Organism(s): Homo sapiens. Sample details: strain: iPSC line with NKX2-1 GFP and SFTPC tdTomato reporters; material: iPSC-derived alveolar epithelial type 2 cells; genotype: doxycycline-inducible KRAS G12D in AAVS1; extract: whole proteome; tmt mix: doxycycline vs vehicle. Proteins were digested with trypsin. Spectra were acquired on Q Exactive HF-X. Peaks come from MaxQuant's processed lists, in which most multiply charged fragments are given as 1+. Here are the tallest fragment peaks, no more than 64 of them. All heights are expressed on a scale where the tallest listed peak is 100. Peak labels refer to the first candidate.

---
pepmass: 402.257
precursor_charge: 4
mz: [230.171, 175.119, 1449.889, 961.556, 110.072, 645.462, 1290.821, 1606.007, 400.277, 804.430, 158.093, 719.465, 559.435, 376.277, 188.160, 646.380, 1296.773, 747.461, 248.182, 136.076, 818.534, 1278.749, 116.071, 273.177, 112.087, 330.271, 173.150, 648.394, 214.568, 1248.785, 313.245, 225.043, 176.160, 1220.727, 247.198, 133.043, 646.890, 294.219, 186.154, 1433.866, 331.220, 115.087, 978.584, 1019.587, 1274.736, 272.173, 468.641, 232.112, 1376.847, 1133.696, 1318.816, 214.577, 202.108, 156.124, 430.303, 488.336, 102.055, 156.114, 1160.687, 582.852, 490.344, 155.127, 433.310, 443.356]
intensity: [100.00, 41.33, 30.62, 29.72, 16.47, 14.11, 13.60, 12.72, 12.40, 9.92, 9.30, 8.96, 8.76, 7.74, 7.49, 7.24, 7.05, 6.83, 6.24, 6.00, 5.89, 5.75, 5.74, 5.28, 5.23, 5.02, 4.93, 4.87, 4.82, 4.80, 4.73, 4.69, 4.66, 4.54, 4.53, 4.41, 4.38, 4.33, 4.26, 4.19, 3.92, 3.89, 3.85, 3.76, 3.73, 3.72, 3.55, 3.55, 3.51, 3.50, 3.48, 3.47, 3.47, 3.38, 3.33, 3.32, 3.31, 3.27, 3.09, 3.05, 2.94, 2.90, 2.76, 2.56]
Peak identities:
  175.119 y1
  645.462 y3
  1019.587 y6
  294.219 b1^2
  747.461 b2
  961.556 b4
  1318.816 b5
  158.093 y1-NH3
  559.435 a1
  719.465 a2
  818.534 a3
  1290.821 a5
  1606.007 parent
  112.087 immonium R-NH3
  133.043 immonium C(cam)
  230.171 intact tag
Peptide: [+229.1629]-K[+229.1629]C[+57.0215]VDK[+229.1629]IR, probability 98%
PTMs: a TMT 6/10/11-plex tag on the N-terminus, a TMT 6/10/11-plex tag on K1, carbamidomethylation on C2 and a TMT 6/10/11-plex tag on K5
Intensity explained: 51%
Backbone bonds with an ion: 5 of 6
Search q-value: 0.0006
From protein: DNA topoisomerase 1 (TOP1, P11387)
Protein positions: 452-458
Protein's organism: Homo sapiens
Measured neutral mass: 1604.999 Da
Stretches of unproven order: V3-D4